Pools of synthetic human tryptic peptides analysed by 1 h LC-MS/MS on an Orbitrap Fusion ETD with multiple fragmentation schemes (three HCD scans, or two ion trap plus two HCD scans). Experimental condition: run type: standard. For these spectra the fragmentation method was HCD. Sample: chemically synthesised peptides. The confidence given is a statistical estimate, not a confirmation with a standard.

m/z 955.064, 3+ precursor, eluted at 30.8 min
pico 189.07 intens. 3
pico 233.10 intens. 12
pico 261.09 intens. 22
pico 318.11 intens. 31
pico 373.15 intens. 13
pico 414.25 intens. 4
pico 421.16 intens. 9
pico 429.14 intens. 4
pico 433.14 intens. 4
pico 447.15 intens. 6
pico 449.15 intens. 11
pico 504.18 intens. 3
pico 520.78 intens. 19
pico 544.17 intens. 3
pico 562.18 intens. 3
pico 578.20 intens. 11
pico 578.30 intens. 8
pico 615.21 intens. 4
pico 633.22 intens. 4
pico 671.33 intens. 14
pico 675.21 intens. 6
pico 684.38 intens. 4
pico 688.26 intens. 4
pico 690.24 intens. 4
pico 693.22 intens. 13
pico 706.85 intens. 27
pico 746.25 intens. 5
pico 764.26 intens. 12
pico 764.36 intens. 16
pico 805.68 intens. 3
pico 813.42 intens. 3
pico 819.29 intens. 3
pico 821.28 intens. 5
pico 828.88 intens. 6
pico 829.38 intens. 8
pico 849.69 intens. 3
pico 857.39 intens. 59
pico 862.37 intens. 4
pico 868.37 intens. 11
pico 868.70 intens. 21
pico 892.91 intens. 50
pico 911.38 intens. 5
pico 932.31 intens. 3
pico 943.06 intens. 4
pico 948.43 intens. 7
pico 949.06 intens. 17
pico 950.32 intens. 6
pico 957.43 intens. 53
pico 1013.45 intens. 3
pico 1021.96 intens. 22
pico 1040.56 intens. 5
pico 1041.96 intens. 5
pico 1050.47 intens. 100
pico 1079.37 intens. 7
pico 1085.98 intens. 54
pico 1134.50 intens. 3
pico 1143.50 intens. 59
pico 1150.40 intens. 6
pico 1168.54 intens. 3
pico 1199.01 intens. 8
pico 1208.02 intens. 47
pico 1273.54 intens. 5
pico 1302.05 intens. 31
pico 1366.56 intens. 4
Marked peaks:
- y4+, 414.25
- y8+, 684.38
- y9+ +E, 813.42
- y11+ +AR, 1040.56
- y11++, 520.78
- y12++ +D, 578.30
- y14++ +GE, 671.33
- y15++ +A, 706.85
- y16++ +D, 764.36
- y17++ +E, 828.88
- y18++ +G, 857.39
- y19++ +A, 892.91
- y20++ +E, 957.43
- y21++ +E, 1021.96
- y22++ +G, 1050.47
- y23++ +A, 1085.98
- y24++ +D, 1143.50
- y25++ +E, 1208.02
- y26++ +M, 1273.54
- y27++ +G, 1302.05
- y27+++, 868.37
- y28+++ +E, 911.38
- b2+ +ME, 261.09
- b3+ +G, 318.11
- b4+ +M, 449.15
- b5+ +E, 578.20
- b6+ +D, 693.22
- b7+ +A, 764.26
- b8+ +G, 821.28
- b9+ +E, 950.32
- b10+ +E, 1079.37
- b11+ +A, 1150.40
- y20-H2O++, 948.43
- y22-NH3++, 1041.96
- y24-H2O++, 1134.50
- y25-H2O++, 1199.01
- b6-H2O+, 675.21
- b7-H2O+, 746.25
- b9-H2O+, 932.31
- a2+, 233.10
- a4+, 421.16
- p-H2O+++, 949.06
- internal-GM, 189.07
- internal-GMED, 433.14
- internal-EGME, 447.15
- y17++ isotope, 829.38
- y27+++ isotope, 868.70
Top candidate: MEGMEDAGEEAGEDAGEDAREGAAAPAAR
Certainty: 99%
Not ruled out: -
Chemical formula: C111H175N35O50S2; Theoretical neutral mass: 2862.1668 Da; Explained intensity: 92%; Observed mass: 2862.170 Da